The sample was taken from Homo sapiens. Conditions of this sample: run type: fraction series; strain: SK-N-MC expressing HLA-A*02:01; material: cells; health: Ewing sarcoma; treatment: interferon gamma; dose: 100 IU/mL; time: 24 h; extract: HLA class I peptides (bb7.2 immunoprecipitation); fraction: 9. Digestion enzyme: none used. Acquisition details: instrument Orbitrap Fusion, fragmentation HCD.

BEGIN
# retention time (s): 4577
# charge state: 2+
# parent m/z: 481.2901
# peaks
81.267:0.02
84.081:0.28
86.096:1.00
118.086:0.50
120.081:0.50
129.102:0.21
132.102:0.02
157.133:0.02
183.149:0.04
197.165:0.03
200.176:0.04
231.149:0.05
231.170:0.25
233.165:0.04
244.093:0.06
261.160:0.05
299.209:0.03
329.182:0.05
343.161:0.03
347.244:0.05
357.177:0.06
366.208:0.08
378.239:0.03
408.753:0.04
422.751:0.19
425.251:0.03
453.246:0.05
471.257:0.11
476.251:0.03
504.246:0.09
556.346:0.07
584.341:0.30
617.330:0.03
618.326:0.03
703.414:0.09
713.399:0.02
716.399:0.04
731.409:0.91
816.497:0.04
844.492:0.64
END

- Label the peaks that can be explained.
  y1: 118.086
y2: 231.170
y3: 378.239
b3: 299.209
b5: 471.257
b6: 584.341
b7: 731.409
b7 2+: 366.208
b8: 844.492
b8 2+: 422.751
y7-H2O: 716.399
b5-H2O: 453.246
b7-H2O: 713.399
a2: 200.176
a6: 556.346
a7: 703.414
a8: 816.497
int(IF-CO): 233.165
int(AGD): 244.093
int(IF): 261.160
int(VAGD): 343.161
int(AGDI): 357.177
imm K-NH3: 84.081
imm L/I: 86.096
imm F: 120.081

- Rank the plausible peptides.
  KVAGDIFLV, very strong

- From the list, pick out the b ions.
  b3, b5, b6, b7 and b8.

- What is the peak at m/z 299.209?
  mz=299.209; ion=b3; description=the first 3 residues (KVA), charge 1+